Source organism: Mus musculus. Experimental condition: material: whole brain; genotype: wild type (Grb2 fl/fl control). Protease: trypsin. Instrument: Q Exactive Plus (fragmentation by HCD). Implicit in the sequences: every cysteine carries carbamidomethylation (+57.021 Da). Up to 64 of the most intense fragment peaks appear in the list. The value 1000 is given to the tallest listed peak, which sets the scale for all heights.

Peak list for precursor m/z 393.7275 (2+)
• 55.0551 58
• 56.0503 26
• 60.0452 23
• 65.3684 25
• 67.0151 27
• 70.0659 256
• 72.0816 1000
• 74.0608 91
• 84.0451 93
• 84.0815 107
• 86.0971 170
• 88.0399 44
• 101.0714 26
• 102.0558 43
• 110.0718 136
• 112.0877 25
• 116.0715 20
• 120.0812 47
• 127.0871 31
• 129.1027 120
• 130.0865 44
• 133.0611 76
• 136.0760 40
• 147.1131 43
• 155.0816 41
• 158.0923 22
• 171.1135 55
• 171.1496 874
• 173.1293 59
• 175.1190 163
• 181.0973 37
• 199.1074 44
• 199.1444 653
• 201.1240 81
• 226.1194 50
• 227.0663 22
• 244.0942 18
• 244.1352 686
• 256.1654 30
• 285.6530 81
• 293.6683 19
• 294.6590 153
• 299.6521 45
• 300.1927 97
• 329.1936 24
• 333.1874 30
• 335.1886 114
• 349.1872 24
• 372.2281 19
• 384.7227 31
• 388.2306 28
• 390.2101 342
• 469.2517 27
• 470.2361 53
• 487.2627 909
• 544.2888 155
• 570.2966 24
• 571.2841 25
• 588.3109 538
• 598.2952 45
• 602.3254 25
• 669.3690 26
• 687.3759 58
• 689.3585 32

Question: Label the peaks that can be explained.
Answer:
60.0452 → imm. S
70.0659 → imm. P
72.0816 → imm. V
74.0608 → imm. T
112.0877 → imm. R-NH3
127.0871 → internal PG-CO
155.0816 → internal PG
158.0923 → y1-NH3
171.1135 → internal TP-CO
171.1496 → a2
173.1293 → internal VT-CO
175.1190 → y1
181.0973 → internal TP-H2O
199.1074 → internal TP
199.1444 → b2
201.1240 → internal VT
226.1194 → internal PGA
244.1352 → y5++
285.6530 → y6-H2O++
294.6590 → y6++
300.1927 → b3
333.1874 → y3
335.1886 → y7-H2O++
384.7227 → precursor-H2O++
390.2101 → y4
469.2517 → y5-H2O
470.2361 → y5-NH3
487.2627 → y5
570.2966 → y6-H2O
571.2841 → y6-NH3
588.3109 → y6
669.3690 → y7-H2O
687.3759 → y7

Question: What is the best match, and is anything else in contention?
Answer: VVTPGASR (prob. 0.99)

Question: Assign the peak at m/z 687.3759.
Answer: The ion at m/z 687.3759 is y7, corresponding to the last 7 residues (VTPGASR), charge 1+.

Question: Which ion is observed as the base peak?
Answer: m/z 72.0816 is labelled imm. V, which refers to the immonium ion of valine.

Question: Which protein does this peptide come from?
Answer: SRC kinase signaling inhibitor 1 (Srcin1, Q9QWI6), residues 1168 to 1175.

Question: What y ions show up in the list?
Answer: y1, y3, y4, y5, y6 and y7.